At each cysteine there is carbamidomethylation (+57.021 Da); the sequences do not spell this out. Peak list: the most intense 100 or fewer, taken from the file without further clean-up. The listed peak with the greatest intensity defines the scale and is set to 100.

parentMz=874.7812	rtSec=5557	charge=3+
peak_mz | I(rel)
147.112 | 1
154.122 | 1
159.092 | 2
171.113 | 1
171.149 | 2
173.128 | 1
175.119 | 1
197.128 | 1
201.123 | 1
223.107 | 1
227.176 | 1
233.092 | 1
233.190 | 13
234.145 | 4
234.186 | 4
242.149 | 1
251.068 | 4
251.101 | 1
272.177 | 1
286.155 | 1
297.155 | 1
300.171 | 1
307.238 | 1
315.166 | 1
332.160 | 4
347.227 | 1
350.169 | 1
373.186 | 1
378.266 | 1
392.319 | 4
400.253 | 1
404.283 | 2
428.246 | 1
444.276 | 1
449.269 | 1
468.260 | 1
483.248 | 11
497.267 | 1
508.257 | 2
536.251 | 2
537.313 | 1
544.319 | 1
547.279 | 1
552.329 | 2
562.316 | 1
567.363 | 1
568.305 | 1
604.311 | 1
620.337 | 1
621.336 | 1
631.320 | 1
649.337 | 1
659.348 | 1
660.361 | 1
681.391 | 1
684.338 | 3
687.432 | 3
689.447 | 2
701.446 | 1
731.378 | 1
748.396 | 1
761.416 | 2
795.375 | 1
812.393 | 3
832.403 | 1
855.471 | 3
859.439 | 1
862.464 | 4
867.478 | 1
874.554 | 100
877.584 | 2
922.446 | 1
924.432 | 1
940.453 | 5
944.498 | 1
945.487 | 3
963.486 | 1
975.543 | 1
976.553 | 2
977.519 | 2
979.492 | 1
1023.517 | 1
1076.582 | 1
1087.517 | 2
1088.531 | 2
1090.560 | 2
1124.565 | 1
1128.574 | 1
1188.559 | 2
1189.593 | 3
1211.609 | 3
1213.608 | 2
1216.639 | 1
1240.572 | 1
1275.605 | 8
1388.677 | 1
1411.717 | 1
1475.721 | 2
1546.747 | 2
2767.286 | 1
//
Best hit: YSVWIGGSILASLSTFQQM[Oxidation]W[Trp->Kynurenin]ISK
Assignment confidence: probable
Alternatives: none
Calculated monoisotopic mass: 2621.3200 Da | Error: +0.7 ppm | Intensity explained: 26% | Bonds covered: 18 of 22 | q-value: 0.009
Labelled peaks:
y1: 147.112
W immonium: 159.092
a2: 223.107
b2-H2O: 233.092
y2: 234.145
b2: 251.101
int. IGGS: 315.166
b3-H2O: 332.160
y3: 347.227
b3: 350.169
int. SVW: 373.186
a4: 508.257
b4: 536.251
y4: 537.313
y5-CH4SO: 620.337
a5: 621.336
b5-H2O: 631.320
b5: 649.337
y5: 684.338
y6-CH4SO: 748.396
y6-NH3: 795.375
y6: 812.393
b8-H2O: 832.403
y7-H2O: 922.446
y7: 940.453
b9-H2O: 945.487
b9: 963.486
y8-CH4SO: 1023.517
b10: 1076.582
y8: 1087.517
y9-CH4SO: 1124.565
y20-NH3²⁺: 1128.574
y9: 1188.559
y10-CH4SO: 1211.609
b12-H2O: 1216.639
y10: 1275.605
y11: 1388.677
y12-CH4SO: 1411.717
y12: 1475.721
y13: 1546.747

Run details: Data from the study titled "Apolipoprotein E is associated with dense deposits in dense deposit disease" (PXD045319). The material is from Homo sapiens. Conditions of this sample: material: laser-microdissected glomeruli (FFPE kidney biopsy); clinical group: dense deposit disease. The peptides result from digestion with trypsin.